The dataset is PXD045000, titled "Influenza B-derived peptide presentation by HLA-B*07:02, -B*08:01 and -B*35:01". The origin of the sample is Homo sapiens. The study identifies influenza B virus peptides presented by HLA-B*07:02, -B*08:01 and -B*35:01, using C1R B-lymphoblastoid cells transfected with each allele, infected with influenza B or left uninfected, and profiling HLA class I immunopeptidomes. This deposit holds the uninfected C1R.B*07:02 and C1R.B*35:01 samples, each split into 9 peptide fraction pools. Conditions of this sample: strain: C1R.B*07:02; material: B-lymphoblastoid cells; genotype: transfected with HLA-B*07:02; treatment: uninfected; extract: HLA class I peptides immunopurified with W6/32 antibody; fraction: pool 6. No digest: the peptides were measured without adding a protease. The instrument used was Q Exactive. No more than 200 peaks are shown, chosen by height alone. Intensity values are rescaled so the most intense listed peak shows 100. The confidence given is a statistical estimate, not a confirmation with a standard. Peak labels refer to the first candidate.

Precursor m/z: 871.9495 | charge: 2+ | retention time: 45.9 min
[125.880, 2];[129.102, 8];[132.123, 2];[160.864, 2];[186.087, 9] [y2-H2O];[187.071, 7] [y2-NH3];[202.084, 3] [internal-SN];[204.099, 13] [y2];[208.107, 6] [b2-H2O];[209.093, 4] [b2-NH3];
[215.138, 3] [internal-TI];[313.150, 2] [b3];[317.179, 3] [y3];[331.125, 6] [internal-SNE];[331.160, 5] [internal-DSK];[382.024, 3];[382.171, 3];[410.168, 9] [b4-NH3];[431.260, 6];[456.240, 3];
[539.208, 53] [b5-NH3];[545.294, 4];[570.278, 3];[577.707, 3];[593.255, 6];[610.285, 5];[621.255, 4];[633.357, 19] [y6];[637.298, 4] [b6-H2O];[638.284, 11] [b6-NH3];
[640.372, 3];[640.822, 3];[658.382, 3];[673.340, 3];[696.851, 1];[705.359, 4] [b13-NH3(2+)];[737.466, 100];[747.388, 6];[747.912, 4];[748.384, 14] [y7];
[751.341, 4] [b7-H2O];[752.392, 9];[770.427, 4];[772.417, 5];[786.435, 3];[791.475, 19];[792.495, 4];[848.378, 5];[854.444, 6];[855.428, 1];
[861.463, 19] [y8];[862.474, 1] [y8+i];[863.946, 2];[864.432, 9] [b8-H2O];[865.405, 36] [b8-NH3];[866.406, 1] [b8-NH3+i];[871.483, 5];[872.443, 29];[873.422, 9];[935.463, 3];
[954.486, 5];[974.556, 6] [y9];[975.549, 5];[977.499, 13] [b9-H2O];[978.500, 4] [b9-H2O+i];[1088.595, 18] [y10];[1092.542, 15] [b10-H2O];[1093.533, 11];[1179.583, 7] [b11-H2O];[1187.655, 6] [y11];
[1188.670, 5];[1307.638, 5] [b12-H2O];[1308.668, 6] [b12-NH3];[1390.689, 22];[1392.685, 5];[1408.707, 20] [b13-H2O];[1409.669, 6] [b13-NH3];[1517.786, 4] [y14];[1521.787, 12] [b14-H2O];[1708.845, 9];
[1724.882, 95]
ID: QPSNEVNLLDSKTIQG
Estimated confidence: 99%
Modified residues: none
Elemental formula: C73H123N21O28
Precursor mass error: -0.1 ppm
Bond coverage: 10 of 15
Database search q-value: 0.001
Source protein: Ephrin type-A receptor 3 (EPHA3, P29320)
Taxon: Homo sapiens
Precursor neutral mass: 1741.884 Da